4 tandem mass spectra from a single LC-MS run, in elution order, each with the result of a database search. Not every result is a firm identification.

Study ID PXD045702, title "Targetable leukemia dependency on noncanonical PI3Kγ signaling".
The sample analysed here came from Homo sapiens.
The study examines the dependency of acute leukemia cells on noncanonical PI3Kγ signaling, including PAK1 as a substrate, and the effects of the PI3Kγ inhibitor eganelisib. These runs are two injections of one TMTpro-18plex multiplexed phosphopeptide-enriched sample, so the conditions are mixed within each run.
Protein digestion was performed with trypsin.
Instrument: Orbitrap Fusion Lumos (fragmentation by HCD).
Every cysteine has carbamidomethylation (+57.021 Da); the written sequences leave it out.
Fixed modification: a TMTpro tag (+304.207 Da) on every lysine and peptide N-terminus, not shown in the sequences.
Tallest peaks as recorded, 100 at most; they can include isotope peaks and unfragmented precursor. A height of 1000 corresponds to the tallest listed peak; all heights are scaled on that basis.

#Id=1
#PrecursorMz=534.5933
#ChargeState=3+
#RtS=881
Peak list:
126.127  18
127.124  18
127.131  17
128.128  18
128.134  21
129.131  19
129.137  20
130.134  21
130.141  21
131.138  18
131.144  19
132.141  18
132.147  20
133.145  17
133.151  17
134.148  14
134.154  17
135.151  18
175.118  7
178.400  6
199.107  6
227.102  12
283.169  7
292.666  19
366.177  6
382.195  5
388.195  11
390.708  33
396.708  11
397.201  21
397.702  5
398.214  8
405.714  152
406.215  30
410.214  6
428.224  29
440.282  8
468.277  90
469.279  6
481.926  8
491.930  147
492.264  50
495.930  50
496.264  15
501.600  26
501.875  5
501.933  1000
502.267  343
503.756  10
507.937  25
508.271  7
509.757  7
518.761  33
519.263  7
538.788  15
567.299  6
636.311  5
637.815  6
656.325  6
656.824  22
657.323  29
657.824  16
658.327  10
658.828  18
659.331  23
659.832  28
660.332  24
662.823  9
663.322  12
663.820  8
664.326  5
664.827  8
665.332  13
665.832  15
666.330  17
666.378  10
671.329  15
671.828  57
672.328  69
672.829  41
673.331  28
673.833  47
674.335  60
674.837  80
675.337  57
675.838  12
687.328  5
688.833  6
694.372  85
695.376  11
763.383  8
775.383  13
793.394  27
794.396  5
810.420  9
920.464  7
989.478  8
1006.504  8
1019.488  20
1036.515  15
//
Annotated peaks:
175.118  y1 +R
468.277  b1 +Y
694.372  b3 +PE
920.464  b5 +PE
538.788  b6^2 +R
428.224  y4-H3PO4
292.666  y5-H3PO4^2
810.420  y7-H3PO4
405.714  y7-H3PO4^2
1036.515  y9-H3PO4
518.761  y9-H3PO4^2
665.332  b9-H3PO4^2
440.282  a1
666.378  a3
501.933  p-H3PO4^3
199.107  internal PE-CO
227.102  internal PE
126.127  reporter ion
127.124  reporter ion
127.131  reporter ion
128.128  reporter ion
128.134  reporter ion
129.131  reporter ion
129.137  reporter ion
130.134  reporter ion
130.141  reporter ion
131.138  reporter ion
131.144  reporter ion
132.141  reporter ion
132.147  reporter ion
133.145  reporter ion
133.151  reporter ion
134.148  reporter ion
134.154  reporter ion
135.151  reporter ion
406.215  y7-H3PO4^2 13C
469.279  b1 13C
502.267  p-H3PO4^3 13C
519.263  y9-H3PO4^2 13C
665.832  b9-H3PO4^2 13C
666.330  b9-H3PO4^2 13C2
695.376  b3 13C
Assignment: YPEPERPSS[+79.9663]R (0.55); or YPEPERPS[+79.9663]SR (0.45)
Source protein: Protein transport protein Sec16A (SEC16A, O15027)

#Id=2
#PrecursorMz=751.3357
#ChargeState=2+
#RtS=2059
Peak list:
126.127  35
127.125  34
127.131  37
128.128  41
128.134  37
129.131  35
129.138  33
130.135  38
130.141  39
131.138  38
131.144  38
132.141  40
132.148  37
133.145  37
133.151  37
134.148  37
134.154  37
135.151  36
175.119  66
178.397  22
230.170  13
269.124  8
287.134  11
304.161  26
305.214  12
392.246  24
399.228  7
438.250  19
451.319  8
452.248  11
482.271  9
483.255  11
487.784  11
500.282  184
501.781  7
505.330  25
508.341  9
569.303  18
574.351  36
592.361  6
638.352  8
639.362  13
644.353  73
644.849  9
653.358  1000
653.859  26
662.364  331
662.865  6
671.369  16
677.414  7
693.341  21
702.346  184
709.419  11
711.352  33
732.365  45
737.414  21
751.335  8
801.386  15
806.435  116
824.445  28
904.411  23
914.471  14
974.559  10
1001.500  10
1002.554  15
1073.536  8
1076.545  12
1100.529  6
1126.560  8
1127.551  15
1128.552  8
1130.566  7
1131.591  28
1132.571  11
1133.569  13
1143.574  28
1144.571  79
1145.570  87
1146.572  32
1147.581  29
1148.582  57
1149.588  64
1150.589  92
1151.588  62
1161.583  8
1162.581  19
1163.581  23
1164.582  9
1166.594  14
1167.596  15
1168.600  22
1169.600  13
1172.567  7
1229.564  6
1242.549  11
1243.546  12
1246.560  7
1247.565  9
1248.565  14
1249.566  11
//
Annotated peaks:
175.119  y1 +R
304.161  y2 +E
500.282  y4 +PV
392.246  b1 +S
505.330  b2 +L
287.134  y2-NH3
482.271  y4-H2O
483.255  y4-NH3
569.303  y5-H3PO4
732.365  y6-H3PO4
574.351  b3-H3PO4
737.414  b4-H3PO4
904.411  b5-H3PO4
1100.529  b7-H3PO4
1229.564  b8-H3PO4
702.346  p-H3PO4^2
751.335  p^2
305.214  tag ion
126.127  reporter ion
127.125  reporter ion
127.131  reporter ion
128.128  reporter ion
128.134  reporter ion
129.131  reporter ion
129.138  reporter ion
130.135  reporter ion
130.141  reporter ion
131.138  reporter ion
131.144  reporter ion
132.141  reporter ion
132.148  reporter ion
133.145  reporter ion
133.151  reporter ion
134.148  reporter ion
134.154  reporter ion
135.151  reporter ion
Assignment: SLS[+79.9663]YS[+79.9663]PVER (0.99)
Formula: C53[13C]7H99N13[15N]2O25P2; Theoretical neutral mass: 1500.6587 Da; Backbone bonds with an ion: 5 of 8; Source protein: Serine/arginine repetitive matrix protein 2 (SRRM2, Q9UQ35)

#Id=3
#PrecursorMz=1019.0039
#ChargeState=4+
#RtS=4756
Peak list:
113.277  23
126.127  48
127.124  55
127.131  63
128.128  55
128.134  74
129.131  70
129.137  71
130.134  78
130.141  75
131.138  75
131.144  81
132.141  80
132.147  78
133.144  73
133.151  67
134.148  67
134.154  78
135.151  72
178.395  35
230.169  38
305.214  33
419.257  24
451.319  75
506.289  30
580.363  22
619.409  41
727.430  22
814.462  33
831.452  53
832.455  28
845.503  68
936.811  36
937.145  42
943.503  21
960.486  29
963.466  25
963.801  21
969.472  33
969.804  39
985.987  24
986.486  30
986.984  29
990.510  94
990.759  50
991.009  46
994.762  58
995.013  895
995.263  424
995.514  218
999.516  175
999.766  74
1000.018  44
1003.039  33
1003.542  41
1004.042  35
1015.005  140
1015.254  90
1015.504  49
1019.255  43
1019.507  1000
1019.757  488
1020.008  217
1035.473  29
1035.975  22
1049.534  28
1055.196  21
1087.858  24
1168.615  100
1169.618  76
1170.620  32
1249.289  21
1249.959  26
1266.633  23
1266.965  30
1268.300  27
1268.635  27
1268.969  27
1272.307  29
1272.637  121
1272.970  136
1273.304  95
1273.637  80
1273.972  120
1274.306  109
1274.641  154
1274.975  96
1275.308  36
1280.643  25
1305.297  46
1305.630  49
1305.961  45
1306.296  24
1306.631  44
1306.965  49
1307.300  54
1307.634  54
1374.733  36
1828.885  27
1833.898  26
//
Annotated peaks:
451.319  y1 +K
580.363  y2 +E
727.430  y3 +F
814.462  y4 +S
943.503  y5 +E
1168.615  y7 +PQ
1003.039  y12^2
419.257  b1 +N
506.289  b2 +S
831.452  b5 +PLD
960.486  b6 +E
985.987  b15-H3PO4^2
305.214  tag ion
126.127  reporter ion
127.124  reporter ion
127.131  reporter ion
128.128  reporter ion
128.134  reporter ion
129.131  reporter ion
129.137  reporter ion
130.134  reporter ion
130.141  reporter ion
131.138  reporter ion
131.144  reporter ion
132.141  reporter ion
132.147  reporter ion
133.144  reporter ion
133.151  reporter ion
134.148  reporter ion
134.154  reporter ion
135.151  reporter ion
832.455  b5 13C
986.486  b15-H3PO4^2 13C
986.984  b15-H3PO4^2 13C2
1003.542  y12^2 13C
1004.042  y12^2 13C2
1169.618  y7 13C
1170.620  y7 13C2
Assignment: NSPLDELEEGEIRS[+79.9663]DSETSKPQESFEK (0.85); or other (0.15)
Formula: C152[13C]21H278N37[15N]6O66P; Theoretical neutral mass: 4071.9983 Da; Backbone bonds with an ion: 11 of 26; Source protein: CASP8-associated protein 2 (CASP8AP2, Q9UKL3)

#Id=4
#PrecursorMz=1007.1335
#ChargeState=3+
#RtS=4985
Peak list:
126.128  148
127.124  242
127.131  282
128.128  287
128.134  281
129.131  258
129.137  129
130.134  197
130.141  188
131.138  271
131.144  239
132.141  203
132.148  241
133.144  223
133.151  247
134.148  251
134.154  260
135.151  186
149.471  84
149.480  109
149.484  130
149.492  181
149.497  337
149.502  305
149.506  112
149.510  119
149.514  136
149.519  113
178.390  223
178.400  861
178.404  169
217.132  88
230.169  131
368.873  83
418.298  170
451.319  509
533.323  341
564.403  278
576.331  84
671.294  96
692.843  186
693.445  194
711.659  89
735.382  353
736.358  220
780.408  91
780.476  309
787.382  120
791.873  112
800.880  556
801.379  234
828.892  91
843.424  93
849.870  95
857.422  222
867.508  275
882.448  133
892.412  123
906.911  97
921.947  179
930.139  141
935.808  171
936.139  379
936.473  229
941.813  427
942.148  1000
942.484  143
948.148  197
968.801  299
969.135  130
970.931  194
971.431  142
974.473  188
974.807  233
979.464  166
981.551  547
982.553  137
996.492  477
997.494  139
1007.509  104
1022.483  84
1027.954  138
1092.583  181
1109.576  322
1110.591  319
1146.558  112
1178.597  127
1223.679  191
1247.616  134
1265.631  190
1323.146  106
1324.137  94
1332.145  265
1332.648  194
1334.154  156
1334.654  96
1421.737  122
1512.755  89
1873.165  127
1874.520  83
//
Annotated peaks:
451.319  y1 +K
564.403  y2 +L
693.445  y3 +E
780.476  y4 +S
867.508  y5 +S
981.551  y6 +N
1223.679  y8 +LE
828.892  y11^2 +HS[+79.9663]E
418.298  b1 +L
533.323  b2 +D
735.382  b4 +SD
882.448  b5 +F
996.492  b6 +N
1109.576  b7 +I
1092.583  y7-H2O
1421.737  y10-H3PO4
906.911  y13-H3PO4^2
979.464  b6-NH3
1178.597  b8-H3PO4
1265.631  b9-H3PO4
849.870  b12-H3PO4^2
970.931  b14-H3PO4^2
1027.954  b15-H3PO4^2
974.473  p-H3PO4^3
126.128  reporter ion
127.124  reporter ion
127.131  reporter ion
128.128  reporter ion
128.134  reporter ion
129.131  reporter ion
129.137  reporter ion
130.134  reporter ion
130.141  reporter ion
131.138  reporter ion
131.144  reporter ion
132.141  reporter ion
132.148  reporter ion
133.144  reporter ion
133.151  reporter ion
134.148  reporter ion
134.154  reporter ion
135.151  reporter ion
971.431  b14-H3PO4^2 13C
974.807  p-H3PO4^3 13C
982.553  y6 13C
997.494  b6 13C
Assignment: LDSDFNIS[+79.9663]SHS[+79.9663]ELENSSELK (0.75); or LDSDFNISS[+79.9663]HS[+79.9663]ELENSSELK (0.20)
Source protein: Protein ITPRID2 (ITPRID2, P28290)